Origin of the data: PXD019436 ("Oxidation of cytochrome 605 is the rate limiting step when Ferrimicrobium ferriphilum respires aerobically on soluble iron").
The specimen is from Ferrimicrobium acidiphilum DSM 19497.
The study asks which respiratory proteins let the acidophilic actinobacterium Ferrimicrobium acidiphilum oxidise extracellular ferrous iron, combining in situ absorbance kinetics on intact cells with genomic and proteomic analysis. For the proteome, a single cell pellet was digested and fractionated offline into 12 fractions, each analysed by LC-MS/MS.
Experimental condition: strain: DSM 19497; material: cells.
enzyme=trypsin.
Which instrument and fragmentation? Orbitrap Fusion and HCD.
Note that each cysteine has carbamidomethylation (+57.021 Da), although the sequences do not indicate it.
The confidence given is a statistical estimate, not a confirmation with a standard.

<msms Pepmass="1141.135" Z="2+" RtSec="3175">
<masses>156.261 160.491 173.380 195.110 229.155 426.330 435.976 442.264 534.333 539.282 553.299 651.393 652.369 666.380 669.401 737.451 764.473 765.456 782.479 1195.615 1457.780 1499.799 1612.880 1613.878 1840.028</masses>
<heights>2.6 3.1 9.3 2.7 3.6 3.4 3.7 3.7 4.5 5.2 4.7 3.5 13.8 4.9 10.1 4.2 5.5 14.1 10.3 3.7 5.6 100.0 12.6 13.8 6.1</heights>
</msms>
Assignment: GTALVNLIPLQ[Deamidated]DGESIAAVLGTK, low
Precursor neutral mass: 2280.255 Da
Peak annotations:
y15: 1499.799
y16: 1612.880
y18: 1840.028
b5: 442.264
b7: 669.401
b8: 782.479
b6-NH3: 539.282
b7-H2O: 651.393
b7-NH3: 652.369
b8-H2O: 764.473
b8-NH3: 765.456
y16 M+1: 1613.878